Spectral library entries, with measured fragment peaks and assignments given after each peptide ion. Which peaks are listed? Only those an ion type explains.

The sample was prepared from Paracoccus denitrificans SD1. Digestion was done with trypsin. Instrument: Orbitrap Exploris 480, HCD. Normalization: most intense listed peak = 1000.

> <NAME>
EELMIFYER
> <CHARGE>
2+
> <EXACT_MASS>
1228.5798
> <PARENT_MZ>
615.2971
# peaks
[86.097, 705] [Imm-L/I]
[102.055, 127] [a1]
[104.053, 260] [Imm-M]
[120.081, 57] [Imm-F]
[136.076, 136] [Imm-Y]
[175.119, 413] [y1]
[217.137, 211] [internal LM-CO]
[231.098, 380] [a2]
[241.082, 249] [b2-H2O]
[245.133, 143] [internal LM]
[259.092, 605] [b2]
[287.134, 48] [y2-NH3]
[304.161, 101] [y2]
[354.166, 607] [b3-H2O]
[372.177, 276] [b3]
[450.198, 112] [y3-NH3]
[467.225, 272] [y3]
[485.206, 128] [b4-H2O]
[503.218, 49] [b4]
[597.266, 51] [y4-NH3]
[727.377, 1000] [y5]
[858.417, 662] [y6]
[971.500, 441] [y7]
Probability: 99%

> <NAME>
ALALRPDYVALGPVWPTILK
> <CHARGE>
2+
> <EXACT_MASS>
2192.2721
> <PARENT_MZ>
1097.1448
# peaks
[155.082, 40] [internal GP]
[159.092, 418] [Imm-W]
[169.133, 129] [internal PV-CO]
[171.113, 35] [internal VA]
[181.097, 79] [internal PT-H2O]
[185.128, 62] [b2]
[197.128, 73] [internal PV]
[199.108, 97] [internal PT]
[242.186, 28] [y2-H2O]
[254.149, 117] [internal GPV]
[256.166, 30] [b3]
[260.197, 281] [y2]
[294.182, 136] [internal PTI-H2O]
[312.193, 162] [internal PTI]
[367.177, 101] [internal WPT-H2O]
[373.281, 146] [y3]
[385.186, 84] [internal WPT]
[425.274, 105] [internal PTIL]
[440.228, 39] [internal GPVW]
[480.261, 31] [internal PVWP]
[525.353, 154] [b5]
[571.381, 1000] [y5]
[620.854, 127] [b12(2+)]
[669.388, 39] [b13(2+)]
[718.917, 153] [b14(2+)]
[737.430, 406] [b7]
[757.461, 340] [y6]
[811.958, 313] [b15(2+)]
[953.582, 93] [y8]
[999.566, 143] [b9]
[1070.600, 258] [b10]
[1088.146, 31] [p-H2O(2+)]
[1123.696, 31] [y10]
[1155.688, 35] [a11]
[1183.686, 492] [b11]
[1194.720, 35] [y11]
[1240.702, 477] [b12]
[1408.830, 199] [a14]
[1436.829, 842] [b14]
[1456.864, 125] [y13]
[1594.910, 265] [a15]
[1622.907, 951] [b15]
[1668.942, 64] [y15]
[1669.938, 82] [y15+i]
[1820.993, 65] [b17]
[1822.004, 80] [b17+i]
[1934.094, 88] [b18]
Probability: 99%

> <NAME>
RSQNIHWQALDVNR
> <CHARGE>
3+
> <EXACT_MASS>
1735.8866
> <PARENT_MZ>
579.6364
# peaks
[158.092, 148] [y1-NH3]
[159.092, 826] [Imm-W]
[175.119, 559] [y1]
[368.696, 864] [b6(2+)]
[388.228, 482] [y3]
[461.734, 372] [b7(2+)]
[486.242, 397] [b4]
[503.256, 211] [y4]
[525.765, 433] [b8(2+)]
[561.280, 405] [b9(2+)]
[569.794, 136] [y9(2+)]
[573.959, 383] [p-NH3(3+)]
[599.326, 922] [b5]
[616.340, 401] [y5]
[675.336, 279] [b11(2+)]
[687.377, 871] [y6]
[708.387, 178] [a6]
[736.384, 1000] [b6]
[798.412, 321] [y7-NH3]
[815.434, 572] [y7]
[1001.516, 607] [y8]
Probability: 99%

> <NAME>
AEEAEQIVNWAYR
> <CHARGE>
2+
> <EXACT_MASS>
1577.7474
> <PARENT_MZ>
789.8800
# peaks
[136.076, 62] [Imm-Y]
[173.092, 474] [a2]
[175.119, 235] [y1]
[183.077, 94] [b2-H2O]
[201.087, 1000] [b2]
[240.098, 60] [internal EQ-H2O]
[241.082, 52] [internal EE-H2O]
[258.108, 88] [internal EQ]
[259.092, 60] [internal EE]
[302.136, 44] [a3]
[312.118, 190] [b3-H2O]
[329.145, 119] [internal AEQ]
[330.129, 588] [b3]
[338.182, 215] [y2]
[383.155, 57] [b4-H2O]
[401.166, 199] [b4]
[409.219, 238] [y3]
[458.186, 55] [internal EAEQ]
[512.203, 48] [b5-H2O]
[530.210, 123] [b5]
[595.298, 196] [y4]
[640.263, 39] [b6-H2O]
[658.267, 93] [b6]
[709.341, 539] [y5]
[771.352, 97] [b7]
[808.409, 964] [y6]
[921.494, 575] [y7]
[1032.534, 93] [y8-NH3]
[1049.552, 605] [y8]
[1161.573, 52] [y9-NH3]
[1178.593, 452] [y9]
[1249.633, 251] [y10]
[1361.660, 41] [y11-NH3]
[1378.676, 107] [y11]
Probability: 99%

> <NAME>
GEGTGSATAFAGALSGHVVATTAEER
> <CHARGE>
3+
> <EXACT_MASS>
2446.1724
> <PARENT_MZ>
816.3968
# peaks
[175.119, 160] [y1]
[187.071, 510] [b2]
[216.098, 74] [a3]
[244.092, 270] [b3]
[304.161, 262] [y2]
[317.146, 111] [a4]
[327.130, 192] [b4-H2O]
[345.140, 186] [b4]
[384.151, 166] [b5-H2O]
[402.163, 79] [b5]
[471.178, 179] [b6-H2O]
[542.220, 217] [b7-H2O]
[556.789, 78] [y10(2+)]
[557.291, 80] [y10(2+)+i]
[605.286, 129] [y5]
[628.818, 145] [y12(2+)]
[685.359, 101] [y13(2+)]
[706.335, 214] [y6]
[720.879, 79] [y14(2+)]
[721.382, 98] [y14(2+)+i]
[749.385, 539] [y15(2+)]
[777.373, 505] [y7]
[784.905, 599] [y16(2+)]
[810.399, 134] [p-H2O(3+)]
[858.438, 836] [y17(2+)]
[876.441, 826] [y8]
[893.957, 702] [y18(2+)]
[935.480, 85] [y19-H2O(2+)]
[944.481, 1000] [y19(2+)]
[975.509, 395] [y9]
[980.001, 498] [y20(2+)]
[1023.516, 351] [y21(2+)]
[1043.029, 82] [y22-H2O(2+)]
[1043.525, 137] [y22-H2O(2+)+i]
[1052.027, 504] [y22(2+)]
[1052.528, 769] [y22(2+)+i]
[1112.568, 234] [y10]
[1122.054, 71] [y24-H2O(2+)]
[1131.060, 97] [y24(2+)]
[1131.568, 223] [y24(2+)+i]
[1169.589, 385] [y11]
[1256.624, 605] [y12]
[1440.753, 82] [y14]
[1497.765, 272] [y15]
[1568.801, 175] [y16]
Probability: 99%

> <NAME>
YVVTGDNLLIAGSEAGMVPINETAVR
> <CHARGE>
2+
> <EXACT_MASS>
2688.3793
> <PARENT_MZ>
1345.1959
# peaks
[235.144, 22] [a2]
[263.138, 84] [b2]
[274.186, 36] [y2]
[345.224, 42] [y3]
[362.207, 36] [b3]
[400.183, 19] [internal GDNL]
[446.271, 58] [y4]
[463.257, 23] [b4]
[575.317, 19] [y5]
[635.302, 21] [b6]
[689.357, 82] [y6]
[732.321, 57] [b7-NH3]
[749.352, 37] [b7]
[834.433, 20] [a8]
[844.421, 22] [b8-H2O]
[845.409, 59] [b8-NH3]
[862.430, 167] [b8]
[882.466, 22] [y8-NH3]
[899.494, 1000] [y8]
[957.502, 21] [b9-H2O]
[958.489, 92] [b9-NH3]
[975.514, 153] [b9]
[998.557, 160] [y9]
[1071.566, 42] [b10-NH3]
[1088.595, 89] [b10]
[1129.599, 42] [y10]
[1159.625, 64] [b11]
[1186.625, 252] [y11]
[1257.656, 201] [y12]
[1386.704, 94] [y13]
[1473.741, 102] [y14]
[1530.757, 497] [y15]
[1601.796, 744] [y16]
[1714.877, 393] [y17]
[1827.958, 232] [y18]
[1941.036, 44] [y19]
[2227.142, 42] [y22]
Probability: 99%